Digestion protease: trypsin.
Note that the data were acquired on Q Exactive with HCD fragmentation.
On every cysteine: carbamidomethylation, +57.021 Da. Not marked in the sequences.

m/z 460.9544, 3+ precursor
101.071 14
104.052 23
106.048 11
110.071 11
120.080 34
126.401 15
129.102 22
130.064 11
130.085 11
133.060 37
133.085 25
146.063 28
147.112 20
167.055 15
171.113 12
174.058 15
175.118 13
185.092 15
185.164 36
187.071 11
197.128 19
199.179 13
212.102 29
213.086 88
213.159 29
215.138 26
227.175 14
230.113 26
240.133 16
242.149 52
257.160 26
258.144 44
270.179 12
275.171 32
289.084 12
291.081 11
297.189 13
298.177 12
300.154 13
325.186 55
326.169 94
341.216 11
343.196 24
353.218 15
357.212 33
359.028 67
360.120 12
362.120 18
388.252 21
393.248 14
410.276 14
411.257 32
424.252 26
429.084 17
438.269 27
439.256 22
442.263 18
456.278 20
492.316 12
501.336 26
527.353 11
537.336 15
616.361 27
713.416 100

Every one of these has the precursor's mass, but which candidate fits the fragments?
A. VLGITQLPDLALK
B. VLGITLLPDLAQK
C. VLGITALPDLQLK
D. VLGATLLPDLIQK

D = VLGATLLPDLIQK.

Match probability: 99%
Explained peaks: Q immonium = 101.071; y1-H2O = 129.102; y1-NH3 = 130.085; y1 = 147.112; a2 = 185.164; int(GAT-H2O) = 212.102; b2 = 213.159; int(GAT) = 230.113; int(LGA) = 242.149; y2-H2O = 257.160; y2-NH3 = 258.144; b3 = 270.179; y2 = 275.171; int(LPD) = 326.169; b4 = 341.216; int(LGAT) = 343.196; y6²⁺ = 357.212; y3 = 388.252; b5-H2O = 424.252; b5 = 442.263; y4 = 501.336; b6-H2O = 537.336; y5 = 616.361; y6 = 713.416